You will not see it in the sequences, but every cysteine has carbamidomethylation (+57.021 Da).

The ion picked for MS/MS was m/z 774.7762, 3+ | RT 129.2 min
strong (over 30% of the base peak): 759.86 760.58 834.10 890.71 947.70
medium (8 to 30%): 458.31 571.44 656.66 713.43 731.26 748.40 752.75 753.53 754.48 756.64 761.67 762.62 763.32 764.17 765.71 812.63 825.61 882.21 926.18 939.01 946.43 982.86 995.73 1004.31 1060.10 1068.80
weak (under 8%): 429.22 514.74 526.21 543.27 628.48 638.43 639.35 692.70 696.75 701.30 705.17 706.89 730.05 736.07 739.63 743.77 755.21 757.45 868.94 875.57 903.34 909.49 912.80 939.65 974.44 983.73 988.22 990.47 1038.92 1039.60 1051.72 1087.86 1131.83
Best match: ADELNLQILK(carb)LINERGNVVK, probability 0.90
Chemical formula: C101H176N30O32; Theoretical neutral mass: 2321.3067 Da; Precursor error: +0.0 ppm; Matched intensity: 36%; Bonds covered: 8 of 19
Fragment assignments: 458.31 = y8²⁺, 571.44 = y10²⁺, 713.43 = y12²⁺, 834.10 = y14²⁺, 890.71 = y15²⁺, 947.70 = y16²⁺, 1004.31 = y17²⁺, 1068.80 = y18²⁺, 429.22 = b4, 543.27 = b5, 526.21 = b5-NH3

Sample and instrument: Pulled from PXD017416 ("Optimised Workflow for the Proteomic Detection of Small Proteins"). This sample is of Bacillus subtilis subsp. subtilis str. 168 origin. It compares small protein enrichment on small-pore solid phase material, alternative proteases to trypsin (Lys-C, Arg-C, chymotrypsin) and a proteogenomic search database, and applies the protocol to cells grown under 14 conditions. Experimental condition: strain: 168 trp+; material: cells; extract: Lys-C digest; method: LTQ Orbitrap Elite, CID. Proteolysis: trypsin. These are CID spectra. Fragment masses are of low resolution, good to about 0.5 m/z.